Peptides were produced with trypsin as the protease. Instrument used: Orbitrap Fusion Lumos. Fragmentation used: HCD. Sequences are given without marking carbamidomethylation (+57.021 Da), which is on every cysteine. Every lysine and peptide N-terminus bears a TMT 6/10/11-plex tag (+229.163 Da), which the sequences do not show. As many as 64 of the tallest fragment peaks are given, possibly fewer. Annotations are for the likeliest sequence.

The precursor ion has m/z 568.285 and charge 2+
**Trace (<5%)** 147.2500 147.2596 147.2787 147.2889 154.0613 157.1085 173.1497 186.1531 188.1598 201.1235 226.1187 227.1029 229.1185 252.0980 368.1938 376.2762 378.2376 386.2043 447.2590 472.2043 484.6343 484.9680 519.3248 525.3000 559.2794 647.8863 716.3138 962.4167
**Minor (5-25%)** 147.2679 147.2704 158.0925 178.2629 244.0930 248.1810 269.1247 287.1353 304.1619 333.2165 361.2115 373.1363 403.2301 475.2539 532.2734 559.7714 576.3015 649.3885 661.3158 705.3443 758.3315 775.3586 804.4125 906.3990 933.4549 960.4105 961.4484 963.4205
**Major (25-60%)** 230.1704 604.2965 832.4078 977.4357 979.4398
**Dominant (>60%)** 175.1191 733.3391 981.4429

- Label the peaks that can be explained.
  733.3391  b4
175.1191  y1
230.1704  intact tag
604.2965  b3
832.4078  b5
705.3443  a4
403.2301  y3
775.3586  y6
475.2539  b2
576.3015  a3
361.2115  b1
532.2734  y4
961.4484  b6
287.1353  y2-NH3
158.0925  y1-NH3
804.4125  a5
333.2165  a1
758.3315  y6-NH3
244.0930  int. NE
373.1363  int. NEE
559.7714  prec-NH3^2
933.4549  a6
304.1619  y2
661.3158  y5
229.1185  int. EV
559.2794  prec-H2O^2
386.2043  y3-NH3
201.1235  int. EV-CO
447.2590  a2
716.3138  b4-NH3
472.2043  int. NEEV
157.1085  y1-H2O

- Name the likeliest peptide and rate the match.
  MNEEVER
Match confidence: near certain, 99%

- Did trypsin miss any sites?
  There are none.

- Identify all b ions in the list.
  b1, b2, b3, b4, b5 and b6.

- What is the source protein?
  Kinesin-like protein KIF15 (Kif15, A0A8C2QL71), residues 1288 to 1294; the same sequence is also encoded elsewhere (other genes: 5).